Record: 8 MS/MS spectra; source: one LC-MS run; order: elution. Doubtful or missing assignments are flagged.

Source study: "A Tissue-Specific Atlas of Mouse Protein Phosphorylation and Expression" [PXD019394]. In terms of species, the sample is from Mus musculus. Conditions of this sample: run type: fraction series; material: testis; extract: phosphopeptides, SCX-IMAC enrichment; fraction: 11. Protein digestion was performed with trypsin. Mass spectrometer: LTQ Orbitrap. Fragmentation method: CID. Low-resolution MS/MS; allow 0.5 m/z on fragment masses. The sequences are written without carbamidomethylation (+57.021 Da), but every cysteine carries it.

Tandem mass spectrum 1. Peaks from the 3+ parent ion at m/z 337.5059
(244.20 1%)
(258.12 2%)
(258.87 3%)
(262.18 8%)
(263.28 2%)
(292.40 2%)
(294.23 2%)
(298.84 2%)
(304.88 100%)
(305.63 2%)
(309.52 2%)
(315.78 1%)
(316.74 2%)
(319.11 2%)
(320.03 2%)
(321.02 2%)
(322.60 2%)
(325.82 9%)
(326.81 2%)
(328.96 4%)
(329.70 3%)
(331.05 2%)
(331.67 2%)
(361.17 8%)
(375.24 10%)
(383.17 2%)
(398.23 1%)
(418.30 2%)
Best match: KSLS(+79.97)PGVSR (0.95)
Chemical formula: C39H72N13O16P
Monoisotopic mass: 1009.4958 Da
Intensity explained: 75%
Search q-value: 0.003
Species: Mus musculus
Residues whose order the peaks leave open: K1-S4, P5-G6, S8-R9
Assignments: 262.18 = y2, 361.17 = y3, 258.12 = y5++, 325.82 = b6++, 375.24 = b7++, 304.88 = precursor-H3PO4+++

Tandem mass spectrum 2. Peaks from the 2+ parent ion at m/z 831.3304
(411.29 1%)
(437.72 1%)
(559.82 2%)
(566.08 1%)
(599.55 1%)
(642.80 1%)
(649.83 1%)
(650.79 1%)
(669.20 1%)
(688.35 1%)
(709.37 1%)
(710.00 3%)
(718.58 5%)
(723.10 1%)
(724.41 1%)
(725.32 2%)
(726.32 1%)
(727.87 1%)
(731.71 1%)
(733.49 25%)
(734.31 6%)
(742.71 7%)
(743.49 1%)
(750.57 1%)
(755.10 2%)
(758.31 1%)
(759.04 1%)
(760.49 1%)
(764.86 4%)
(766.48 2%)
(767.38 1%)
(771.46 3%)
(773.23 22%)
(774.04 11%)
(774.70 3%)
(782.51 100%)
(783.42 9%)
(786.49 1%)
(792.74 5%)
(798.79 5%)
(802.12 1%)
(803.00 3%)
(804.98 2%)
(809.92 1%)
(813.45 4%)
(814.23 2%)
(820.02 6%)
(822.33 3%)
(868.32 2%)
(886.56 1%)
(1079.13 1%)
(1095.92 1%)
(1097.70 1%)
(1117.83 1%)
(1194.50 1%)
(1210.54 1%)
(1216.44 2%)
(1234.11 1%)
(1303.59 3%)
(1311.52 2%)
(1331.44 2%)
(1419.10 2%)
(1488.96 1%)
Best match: RSS(+79.97)DGSLS(+79.97)HEDLAK (0.45); RS(+79.97)SDGSLS(+79.97)HEDLAK (0.25); RSS(+79.97)DGS(+79.97)LSHEDLAK (0.15); RS(+79.97)SDGS(+79.97)LSHEDLAK (0.05)
The site of the modification is ambiguous.
Species: Mus musculus
Assignments (first sequence): 782.51 = precursor-H3PO4++, 822.33 = precursor-H2O++

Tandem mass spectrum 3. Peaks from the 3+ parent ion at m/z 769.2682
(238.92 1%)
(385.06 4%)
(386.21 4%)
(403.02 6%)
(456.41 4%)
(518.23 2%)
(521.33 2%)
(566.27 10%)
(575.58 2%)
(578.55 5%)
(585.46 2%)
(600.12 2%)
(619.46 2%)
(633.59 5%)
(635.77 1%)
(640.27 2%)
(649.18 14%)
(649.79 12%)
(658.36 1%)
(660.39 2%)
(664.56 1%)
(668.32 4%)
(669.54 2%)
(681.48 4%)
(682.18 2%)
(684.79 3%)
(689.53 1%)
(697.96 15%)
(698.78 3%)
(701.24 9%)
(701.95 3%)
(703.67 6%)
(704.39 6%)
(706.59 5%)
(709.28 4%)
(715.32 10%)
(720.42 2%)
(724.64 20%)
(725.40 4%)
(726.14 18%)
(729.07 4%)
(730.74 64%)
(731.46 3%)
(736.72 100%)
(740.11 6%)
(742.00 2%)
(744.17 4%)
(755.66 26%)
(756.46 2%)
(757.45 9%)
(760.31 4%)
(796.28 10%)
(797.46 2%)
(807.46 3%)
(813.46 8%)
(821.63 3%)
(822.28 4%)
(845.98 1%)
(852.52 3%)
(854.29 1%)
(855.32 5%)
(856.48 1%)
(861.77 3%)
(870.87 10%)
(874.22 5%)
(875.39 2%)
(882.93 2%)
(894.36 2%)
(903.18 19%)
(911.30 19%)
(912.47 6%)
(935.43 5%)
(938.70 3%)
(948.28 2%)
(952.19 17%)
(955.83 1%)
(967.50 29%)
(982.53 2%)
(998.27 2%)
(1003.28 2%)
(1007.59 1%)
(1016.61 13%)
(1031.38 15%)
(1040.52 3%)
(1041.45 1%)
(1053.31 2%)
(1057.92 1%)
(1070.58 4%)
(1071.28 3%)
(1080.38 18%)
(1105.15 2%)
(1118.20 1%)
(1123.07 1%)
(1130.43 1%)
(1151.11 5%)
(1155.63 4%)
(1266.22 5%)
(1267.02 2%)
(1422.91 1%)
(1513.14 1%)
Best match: KSLDS(+79.97)DES(+79.97)EDEDDDYQQK (0.50); KS(+79.97)LDSDES(+79.97)EDEDDDYQQK (0.45)
The site of the modification is ambiguous.
Species: Mus musculus
Assignments (first sequence): 403.02 = y3, 566.27 = y4, 796.28 = y6, 911.30 = y7, 855.32 = b7, 1266.22 = b10, 697.96 = b11++, 755.66 = b12++, 870.87 = b14++, 952.19 = b15++, 1016.61 = b16++, 386.21 = y3-NH3, 894.36 = y7-NH3, 709.28 = b6-NH3, 1053.31 = b9-H3PO4, 649.18 = b11-H3PO4++, 706.59 = b12-H3PO4++, 821.63 = b14-H3PO4++, 861.77 = b14-H2O++, 903.18 = b15-H3PO4++, 967.50 = b16-H3PO4++, 1031.38 = b17-H3PO4++, 1071.28 = b17-H2O++, 726.14 = b6 or y11++, 1080.38 = b17++ or y17-H2O++, 736.72 = precursor-H3PO4+++, 797.46 = y6 isotope, 856.48 = b7 isotope, 912.47 = y7 isotope

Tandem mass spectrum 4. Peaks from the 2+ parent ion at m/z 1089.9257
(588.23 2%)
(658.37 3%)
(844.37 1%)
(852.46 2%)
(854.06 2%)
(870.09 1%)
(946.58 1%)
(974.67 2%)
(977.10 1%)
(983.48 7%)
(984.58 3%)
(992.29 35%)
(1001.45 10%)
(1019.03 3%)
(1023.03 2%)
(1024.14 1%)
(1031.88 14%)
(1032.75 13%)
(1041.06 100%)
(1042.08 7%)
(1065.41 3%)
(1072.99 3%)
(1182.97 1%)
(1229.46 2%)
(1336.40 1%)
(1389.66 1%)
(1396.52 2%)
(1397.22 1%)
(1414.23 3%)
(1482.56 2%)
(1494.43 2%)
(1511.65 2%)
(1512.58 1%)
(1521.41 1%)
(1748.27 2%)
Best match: GRTAS(+79.97)DS(+79.97)DEQQWPEEKR (0.55); GRT(+79.97)ASDS(+79.97)DEQQWPEEKR (0.30)
The site of the modification is ambiguous.
Species: Mus musculus
Assignments (first sequence): 658.37 = y5, 844.37 = y6, 983.48 = y15++, 1494.43 = y11-NH3, 1041.06 = precursor-H3PO4++

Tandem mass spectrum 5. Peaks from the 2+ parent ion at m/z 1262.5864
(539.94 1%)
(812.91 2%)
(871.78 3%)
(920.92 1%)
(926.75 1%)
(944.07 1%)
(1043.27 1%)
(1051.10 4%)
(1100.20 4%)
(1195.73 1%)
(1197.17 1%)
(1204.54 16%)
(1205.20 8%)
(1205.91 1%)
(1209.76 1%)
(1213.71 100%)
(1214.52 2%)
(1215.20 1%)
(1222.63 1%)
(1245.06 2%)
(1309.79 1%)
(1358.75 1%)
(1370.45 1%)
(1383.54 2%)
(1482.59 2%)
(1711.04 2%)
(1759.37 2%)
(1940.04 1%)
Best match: (-17.03)-QVDTEEAGMVTAATASNVKAS(+79.97)PKR (0.65); (-17.03)-QVDTEEAGMVTAATAS(+79.97)NVKASPKR (0.15); (-17.03)-QVDTEEAGMVTAAT(+79.97)ASNVKASPKR (0.05)
The site of the modification is ambiguous.
Species: Mus musculus
Assignments (first sequence): 1100.20 = y21++, 812.91 = b8, 944.07 = b9, 1043.27 = b10, 1215.20 = b12, 539.94 = y5-H3PO4, 1383.54 = y14-H3PO4, 1482.59 = y15-H3PO4, 871.78 = y18-H3PO4++, 1051.10 = y21-H3PO4++, 1213.71 = precursor-H3PO4++

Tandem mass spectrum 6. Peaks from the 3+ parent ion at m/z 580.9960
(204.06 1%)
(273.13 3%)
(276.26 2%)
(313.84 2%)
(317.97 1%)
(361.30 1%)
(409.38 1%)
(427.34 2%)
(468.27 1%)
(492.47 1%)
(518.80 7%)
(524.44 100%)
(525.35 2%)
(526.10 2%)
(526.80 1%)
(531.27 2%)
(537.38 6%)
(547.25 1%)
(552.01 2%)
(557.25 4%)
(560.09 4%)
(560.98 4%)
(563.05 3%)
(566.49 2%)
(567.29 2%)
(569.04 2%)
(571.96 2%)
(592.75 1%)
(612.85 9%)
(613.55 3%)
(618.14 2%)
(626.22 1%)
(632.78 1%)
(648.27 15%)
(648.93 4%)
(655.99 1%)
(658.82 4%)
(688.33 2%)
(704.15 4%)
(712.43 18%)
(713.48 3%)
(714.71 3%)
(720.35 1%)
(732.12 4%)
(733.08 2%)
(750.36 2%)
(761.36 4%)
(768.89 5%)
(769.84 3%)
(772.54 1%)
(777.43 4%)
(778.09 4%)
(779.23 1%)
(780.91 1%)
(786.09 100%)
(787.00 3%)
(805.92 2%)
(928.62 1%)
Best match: AVFQANQENLPILKR (0.90)
Chemical formula: C78H129N23O22
Monoisotopic mass: 1739.9683 Da
Intensity explained: 66%
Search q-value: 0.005
Species: Mus musculus
Residues whose order the peaks leave open: A1-V2, N6-E8, N9-L10, P11-R15
Assignments: 313.84 = y5++, 427.34 = y7++, 612.85 = y10++, 648.27 = y11++, 712.43 = y12++, 786.09 = y13++, 524.44 = y13+++

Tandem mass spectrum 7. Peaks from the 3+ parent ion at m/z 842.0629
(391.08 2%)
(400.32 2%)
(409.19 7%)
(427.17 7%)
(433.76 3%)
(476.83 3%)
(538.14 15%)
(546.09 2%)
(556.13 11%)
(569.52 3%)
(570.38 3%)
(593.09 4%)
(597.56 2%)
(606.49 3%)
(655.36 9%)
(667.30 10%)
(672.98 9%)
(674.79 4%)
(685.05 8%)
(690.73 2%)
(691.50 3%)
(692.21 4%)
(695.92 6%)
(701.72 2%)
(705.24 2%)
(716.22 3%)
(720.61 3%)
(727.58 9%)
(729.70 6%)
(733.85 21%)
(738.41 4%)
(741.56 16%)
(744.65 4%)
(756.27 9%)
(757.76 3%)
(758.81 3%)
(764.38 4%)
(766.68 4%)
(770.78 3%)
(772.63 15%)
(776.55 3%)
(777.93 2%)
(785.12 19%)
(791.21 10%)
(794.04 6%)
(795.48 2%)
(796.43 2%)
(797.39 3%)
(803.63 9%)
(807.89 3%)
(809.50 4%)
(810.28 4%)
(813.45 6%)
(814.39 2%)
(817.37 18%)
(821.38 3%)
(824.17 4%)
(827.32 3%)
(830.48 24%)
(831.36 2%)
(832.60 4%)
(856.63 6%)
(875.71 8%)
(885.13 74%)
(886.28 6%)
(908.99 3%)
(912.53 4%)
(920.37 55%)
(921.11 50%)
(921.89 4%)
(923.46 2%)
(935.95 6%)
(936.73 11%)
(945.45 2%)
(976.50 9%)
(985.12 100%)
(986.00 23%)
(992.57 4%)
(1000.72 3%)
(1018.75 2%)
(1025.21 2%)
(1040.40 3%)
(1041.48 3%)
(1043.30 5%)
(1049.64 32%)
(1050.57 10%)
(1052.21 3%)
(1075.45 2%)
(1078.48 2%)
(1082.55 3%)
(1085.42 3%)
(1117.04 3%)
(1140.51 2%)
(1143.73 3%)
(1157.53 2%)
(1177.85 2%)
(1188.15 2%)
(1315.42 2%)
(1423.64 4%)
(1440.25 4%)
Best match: (-17.03)-QVDTEEAGMVTAATASNVKAS(+79.97)PKR (0.65); (-17.03)-QVDTEEAGMVTAATAS(+79.97)NVKASPKR (0.25); (-17.03)-QVDTEEAGMVTAAT(+79.97)ASNVKASPKR (0.05)
The site of the modification is ambiguous.
Species: Mus musculus
Assignments (first sequence): 400.32 = y3, 655.36 = y12++, 741.56 = y14++, 791.21 = y15++, 856.63 = y16++, 885.13 = y17++, 920.37 = y18++, 985.12 = y19++, 1049.64 = y20++, 733.85 = y21+++, 427.17 = b4, 556.13 = b5, 756.27 = b7, 813.45 = b8, 1043.30 = b10, 830.48 = b17++, 409.19 = b4-H2O, 538.14 = b5-H2O, 667.30 = b6-H2O, 814.39 = b8 isotope

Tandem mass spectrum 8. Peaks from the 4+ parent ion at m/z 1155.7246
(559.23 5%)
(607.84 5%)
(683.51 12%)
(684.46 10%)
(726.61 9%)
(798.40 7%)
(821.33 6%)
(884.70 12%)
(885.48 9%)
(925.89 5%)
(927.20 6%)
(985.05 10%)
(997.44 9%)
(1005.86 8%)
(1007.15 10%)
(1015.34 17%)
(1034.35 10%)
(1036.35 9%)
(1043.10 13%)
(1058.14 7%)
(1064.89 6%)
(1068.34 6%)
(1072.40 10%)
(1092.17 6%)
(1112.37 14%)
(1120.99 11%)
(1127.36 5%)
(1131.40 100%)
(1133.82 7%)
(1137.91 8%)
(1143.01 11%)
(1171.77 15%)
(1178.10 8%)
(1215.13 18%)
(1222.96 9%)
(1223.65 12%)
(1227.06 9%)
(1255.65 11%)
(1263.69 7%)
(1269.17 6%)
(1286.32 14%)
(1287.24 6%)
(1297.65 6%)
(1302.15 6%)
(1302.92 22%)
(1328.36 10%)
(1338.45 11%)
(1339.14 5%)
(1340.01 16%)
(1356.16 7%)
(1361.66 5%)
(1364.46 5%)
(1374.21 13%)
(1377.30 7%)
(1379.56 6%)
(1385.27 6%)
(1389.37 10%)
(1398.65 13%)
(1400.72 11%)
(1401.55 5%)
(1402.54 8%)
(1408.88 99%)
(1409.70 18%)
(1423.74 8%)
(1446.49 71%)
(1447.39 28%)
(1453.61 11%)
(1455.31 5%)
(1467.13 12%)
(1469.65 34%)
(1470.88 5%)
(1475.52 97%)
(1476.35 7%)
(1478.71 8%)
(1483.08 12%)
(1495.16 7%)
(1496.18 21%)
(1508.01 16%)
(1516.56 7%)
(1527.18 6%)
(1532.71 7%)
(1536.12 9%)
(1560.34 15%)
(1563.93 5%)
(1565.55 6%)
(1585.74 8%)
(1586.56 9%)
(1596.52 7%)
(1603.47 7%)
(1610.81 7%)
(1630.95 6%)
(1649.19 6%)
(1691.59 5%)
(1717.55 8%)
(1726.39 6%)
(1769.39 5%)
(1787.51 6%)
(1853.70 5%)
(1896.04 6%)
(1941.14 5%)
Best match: VPSISTETEEEEVKEEETETSDLFLHDDDDEDEDEYESR (0.90)
Chemical formula: C190H283N45O89
Monoisotopic mass: 4618.9002 Da
Intensity explained: 35%
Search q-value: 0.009
Species: Mus musculus
Residues whose order the peaks leave open: S5-E15, T18-E19, T20-H26, E31-E33, E35-S38
Assignments: 683.51 = y5, 798.40 = y6, 1171.77 = y9, 1516.56 = y12, 1222.96 = y20++, 1338.45 = y22++, 1467.13 = y24++, 1408.88 = y35+++, 1446.49 = y36+++, 1475.52 = y37+++, 1508.01 = y38+++, 997.44 = b26+++, 1112.37 = b29+++, 1483.08 = b38+++, 1469.65 = y37-H2O+++, 1015.34 = y16++ or b18-H2O++